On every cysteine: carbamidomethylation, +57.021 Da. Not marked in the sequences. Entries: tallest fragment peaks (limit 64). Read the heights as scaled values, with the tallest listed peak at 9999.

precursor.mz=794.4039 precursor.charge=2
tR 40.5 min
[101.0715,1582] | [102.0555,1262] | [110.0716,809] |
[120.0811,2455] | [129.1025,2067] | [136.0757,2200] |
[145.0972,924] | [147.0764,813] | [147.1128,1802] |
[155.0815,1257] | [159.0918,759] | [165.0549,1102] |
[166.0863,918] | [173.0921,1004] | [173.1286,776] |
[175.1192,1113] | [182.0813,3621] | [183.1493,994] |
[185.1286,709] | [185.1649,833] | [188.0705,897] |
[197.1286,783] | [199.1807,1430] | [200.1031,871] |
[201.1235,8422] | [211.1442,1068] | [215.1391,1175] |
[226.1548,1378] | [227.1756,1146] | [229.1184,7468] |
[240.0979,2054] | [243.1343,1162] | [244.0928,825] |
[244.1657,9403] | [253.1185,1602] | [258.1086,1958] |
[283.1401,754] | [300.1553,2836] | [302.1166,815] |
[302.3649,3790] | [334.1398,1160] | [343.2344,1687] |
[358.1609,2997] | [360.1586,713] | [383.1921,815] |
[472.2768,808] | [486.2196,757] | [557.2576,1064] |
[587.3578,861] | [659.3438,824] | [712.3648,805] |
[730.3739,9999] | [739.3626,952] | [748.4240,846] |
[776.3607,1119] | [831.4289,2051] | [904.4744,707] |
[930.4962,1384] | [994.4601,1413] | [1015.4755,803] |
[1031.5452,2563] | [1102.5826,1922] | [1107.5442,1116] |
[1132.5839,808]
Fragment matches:
147.1128 → y1
244.1657 → y2
343.2344 → y3
587.3578 → y5
831.4289 → y7
930.4962 → y8
1031.5452 → y9
1102.5826 → y10
229.1184 → b2
358.1609 → b3
486.2196 → b4
557.2576 → b5
129.1025 → y1-H2O
226.1548 → y2-H2O
739.3626 → b7-H2O
201.1235 → a2
360.1586 → internal DIM
101.0715 → immonium Q
102.0555 → immonium E
Rank 1: DLEQATVEDIMVPK
Probability: 0.99
Modifications: none; Formula: C68H114N16O25S; Mass error: +4.5 ppm; Intensity explained: 44%; Backbone bonds with an ion: 10 of 13; Neutral mass: 1586.793 Da; Residues whose order the peaks leave open: D1-L2, E8-D9, I10-M11

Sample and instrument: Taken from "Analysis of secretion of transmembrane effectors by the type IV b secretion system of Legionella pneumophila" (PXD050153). Sample organism: Legionella pneumophila. Protease used: trypsin. Note that the data were acquired on Q Exactive with HCD fragmentation.